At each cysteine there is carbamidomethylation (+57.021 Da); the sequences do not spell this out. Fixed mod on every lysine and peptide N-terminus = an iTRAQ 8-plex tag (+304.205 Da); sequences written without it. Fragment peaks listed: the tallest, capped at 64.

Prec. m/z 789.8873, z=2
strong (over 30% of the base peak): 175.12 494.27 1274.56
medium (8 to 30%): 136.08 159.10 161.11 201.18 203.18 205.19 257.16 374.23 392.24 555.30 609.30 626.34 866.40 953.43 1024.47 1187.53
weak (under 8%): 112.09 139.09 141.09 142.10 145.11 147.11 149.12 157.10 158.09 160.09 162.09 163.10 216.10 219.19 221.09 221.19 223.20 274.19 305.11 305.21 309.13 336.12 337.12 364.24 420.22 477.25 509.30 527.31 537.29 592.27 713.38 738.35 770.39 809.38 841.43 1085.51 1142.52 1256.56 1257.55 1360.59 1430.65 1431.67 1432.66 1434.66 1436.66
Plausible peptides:
#1 SYASGAEDGYVR [99%]
Theoretical neutral mass: 1577.7629 Da
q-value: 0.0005
Organism: Phaeodactylum tricornutum
Interpreted peaks:
112.09  immonium R-NH3
136.08  immonium Y
158.09  y(1)-NH3
175.12  y(1)
216.10  int. ASG
221.09  int. GY
257.16  y(2)-NH3
274.19  y(2)
336.12  int. DGY
364.24  a(1)
392.24  b(1)
420.22  y(3)-NH3
477.25  y(4)-NH3
494.27  y(4)
527.31  a(2)
537.29  b(2)-H2O
555.30  b(2)
592.27  y(5)-NH3
609.30  y(5)
626.34  b(3)
713.38  b(4)
738.35  y(6)
770.39  b(5)
809.38  y(7)
841.43  b(6)
866.40  y(8)
953.43  y(9)
1024.47  y(10)
1085.51  b(8)
1142.52  b(9)
1187.53  y(11)

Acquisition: Organism(s): Phaeodactylum tricornutum. Sample details: material: cells. Enzyme used for proteolysis: trypsin. Acquired on LTQ Orbitrap Velos.